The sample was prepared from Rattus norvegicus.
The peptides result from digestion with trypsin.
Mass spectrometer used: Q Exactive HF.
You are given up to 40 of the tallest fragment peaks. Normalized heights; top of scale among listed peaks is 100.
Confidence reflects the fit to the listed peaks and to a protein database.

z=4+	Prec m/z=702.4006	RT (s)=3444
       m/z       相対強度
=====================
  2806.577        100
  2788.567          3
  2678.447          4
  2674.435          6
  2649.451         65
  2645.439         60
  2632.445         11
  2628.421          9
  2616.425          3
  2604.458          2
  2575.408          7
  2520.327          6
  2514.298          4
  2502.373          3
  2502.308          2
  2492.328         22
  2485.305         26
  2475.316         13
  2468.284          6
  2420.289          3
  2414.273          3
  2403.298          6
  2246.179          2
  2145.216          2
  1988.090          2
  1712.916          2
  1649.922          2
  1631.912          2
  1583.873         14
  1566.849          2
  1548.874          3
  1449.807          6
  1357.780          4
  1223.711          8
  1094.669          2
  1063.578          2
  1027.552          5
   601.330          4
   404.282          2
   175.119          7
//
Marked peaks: {"175.119": "y1 +R", "601.330": "y5", "1357.780": "y12", "1583.873": "y14 +PE", "1712.916": "y15 +E", "2145.216": "y16 +K[+304.2071]", "2403.298": "y18 +EE", "404.282": "b1 +[+304.2071]-V", "1094.669": "b4 +EEK[+304.2071]", "1223.711": "b5 +E", "1449.807": "b7 +PE", "1548.874": "b8 +V", "1649.922": "b9 +T", "2632.445": "b18", "1027.552": "y9-NH3", "1566.849": "y14-NH3", "1631.912": "b9-H2O", "2604.458": "a18", "2806.577": "prec"}
Candidates, best first:
1) [+304.2071]-VEEK[+304.2071]EPEVTISSIRPISER - almost certain, 99%
Mods: a TMTpro tag on the N-terminus and a TMTpro tag on K4
Calculated monoisotopic mass: 2805.5733 Da
Precursor error: -0.0 ppm
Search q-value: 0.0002
Order not shown by the fragments: P6-E7, I10-R14, P15-E18